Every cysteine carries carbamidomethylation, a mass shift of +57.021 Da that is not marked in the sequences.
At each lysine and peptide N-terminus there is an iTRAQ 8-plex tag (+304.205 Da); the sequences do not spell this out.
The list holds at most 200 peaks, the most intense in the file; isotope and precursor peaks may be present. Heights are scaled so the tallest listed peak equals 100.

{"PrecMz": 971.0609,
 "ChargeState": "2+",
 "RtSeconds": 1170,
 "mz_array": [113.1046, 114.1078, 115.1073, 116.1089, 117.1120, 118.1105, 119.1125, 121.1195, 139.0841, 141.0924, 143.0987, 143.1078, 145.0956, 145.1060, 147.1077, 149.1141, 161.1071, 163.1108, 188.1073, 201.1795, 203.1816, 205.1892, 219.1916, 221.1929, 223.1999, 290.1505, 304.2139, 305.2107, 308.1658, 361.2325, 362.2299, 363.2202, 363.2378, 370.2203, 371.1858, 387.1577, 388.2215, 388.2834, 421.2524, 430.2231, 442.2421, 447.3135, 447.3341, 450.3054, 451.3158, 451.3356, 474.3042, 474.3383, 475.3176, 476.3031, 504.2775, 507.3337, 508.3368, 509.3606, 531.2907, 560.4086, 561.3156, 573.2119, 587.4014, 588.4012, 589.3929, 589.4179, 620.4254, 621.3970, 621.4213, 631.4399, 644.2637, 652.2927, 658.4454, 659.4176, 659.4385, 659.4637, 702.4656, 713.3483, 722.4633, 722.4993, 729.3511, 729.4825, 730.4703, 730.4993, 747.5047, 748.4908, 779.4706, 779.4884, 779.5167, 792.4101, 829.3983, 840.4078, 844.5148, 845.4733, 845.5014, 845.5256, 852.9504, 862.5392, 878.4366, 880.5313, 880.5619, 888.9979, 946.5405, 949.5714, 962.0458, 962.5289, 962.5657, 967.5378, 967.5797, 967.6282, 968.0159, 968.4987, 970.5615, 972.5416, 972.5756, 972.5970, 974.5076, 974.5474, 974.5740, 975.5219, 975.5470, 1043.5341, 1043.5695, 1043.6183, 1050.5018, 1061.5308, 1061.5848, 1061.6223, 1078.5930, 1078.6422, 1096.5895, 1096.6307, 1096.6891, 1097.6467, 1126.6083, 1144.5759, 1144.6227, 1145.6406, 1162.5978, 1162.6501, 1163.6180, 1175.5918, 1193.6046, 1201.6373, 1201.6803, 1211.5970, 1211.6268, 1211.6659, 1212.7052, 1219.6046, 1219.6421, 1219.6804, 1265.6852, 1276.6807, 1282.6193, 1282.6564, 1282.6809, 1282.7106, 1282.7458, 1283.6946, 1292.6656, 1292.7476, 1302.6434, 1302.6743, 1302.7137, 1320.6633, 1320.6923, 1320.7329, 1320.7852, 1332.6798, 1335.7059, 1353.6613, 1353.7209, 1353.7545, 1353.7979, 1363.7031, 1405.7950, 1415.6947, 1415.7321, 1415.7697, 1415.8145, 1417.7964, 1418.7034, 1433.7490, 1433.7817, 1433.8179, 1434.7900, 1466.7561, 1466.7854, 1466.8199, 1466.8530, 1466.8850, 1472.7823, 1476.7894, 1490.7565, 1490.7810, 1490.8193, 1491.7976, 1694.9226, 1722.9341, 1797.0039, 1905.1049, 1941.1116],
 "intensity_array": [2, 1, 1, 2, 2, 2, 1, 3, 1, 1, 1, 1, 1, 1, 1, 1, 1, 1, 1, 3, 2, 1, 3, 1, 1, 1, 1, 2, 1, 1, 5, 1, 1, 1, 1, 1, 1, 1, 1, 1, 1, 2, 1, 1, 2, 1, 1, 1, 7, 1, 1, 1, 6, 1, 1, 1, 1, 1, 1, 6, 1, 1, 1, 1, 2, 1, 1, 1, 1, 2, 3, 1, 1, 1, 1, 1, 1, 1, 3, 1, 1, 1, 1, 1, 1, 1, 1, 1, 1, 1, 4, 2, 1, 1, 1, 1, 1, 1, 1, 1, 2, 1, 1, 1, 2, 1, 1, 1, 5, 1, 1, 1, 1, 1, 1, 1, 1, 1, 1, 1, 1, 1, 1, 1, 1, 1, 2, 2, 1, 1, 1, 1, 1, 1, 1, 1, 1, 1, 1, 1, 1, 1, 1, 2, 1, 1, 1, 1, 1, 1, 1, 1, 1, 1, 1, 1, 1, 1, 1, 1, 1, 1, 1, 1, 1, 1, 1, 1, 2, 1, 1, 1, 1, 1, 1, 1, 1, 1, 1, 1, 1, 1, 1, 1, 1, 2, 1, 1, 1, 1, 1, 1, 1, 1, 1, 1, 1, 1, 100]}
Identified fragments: y1 +K (451.3158), y2 +G (508.3368), y3 +I (621.4213), y4 +T (722.4633), y5 +G (779.4884), y6 +T (880.5313), y7 +S (967.5797), y8 +E (1096.6307), y9 +D (1211.6659), y10 +A (1282.6809), y11 +A (1353.7209), y12 +L (1466.7854), b1 +G (362.2299), b2 +I (475.3176), b3 +L (588.4012), b4 +A (659.4385), b5 +A (730.4703), b6 +D (845.5014), b7 +E (974.5474), b8 +S (1061.5848), b10 +TG (1219.6421), b11 +T (1320.6923), b12 +I (1433.7817), b13 +G (1490.7810), y6-18 (862.5392), y7-18 (949.5714), y8-18 (1078.5930), y11-18 (1335.7059), b8-18 (1043.5695), b9-18 (1144.6227), b10-18 (1201.6373), b11-18 (1302.6743), b12-18 (1415.7697), b13-18 (1472.7823), a3 (560.4086), a4 (631.4399), precursor-18^2+ (962.0458), precursor-17^2+ (962.5289), precursor (1941.1116), intact tag (305.2107), reporter (113.1046), reporter (114.1078), reporter (115.1073), reporter (116.1089), reporter (117.1120), reporter (118.1105), reporter (119.1125), reporter (121.1195), b7 13C (975.5470), y10 13C (1283.6946), b12 13C (1434.7900)
Peptide call: GILAADESTGTIGK
Assignment confidence: 0.99
PTMs: only the fixed ones
Theoretical neutral mass: 1940.1040 Da
Share of listed intensity explained: 71%
Backbone bonds with an ion: 13 of 13

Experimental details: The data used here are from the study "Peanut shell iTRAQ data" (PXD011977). Source species: Arachis hypogaea. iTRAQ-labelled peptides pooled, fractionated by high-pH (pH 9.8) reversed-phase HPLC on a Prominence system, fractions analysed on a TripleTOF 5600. Experimental condition: run type: fraction series; material: shell; extract: high-pH reversed-phase peptide fraction; itraq channels: mixed treatment conditions. Digestion enzyme: trypsin. Instrument | TripleTOF 5600.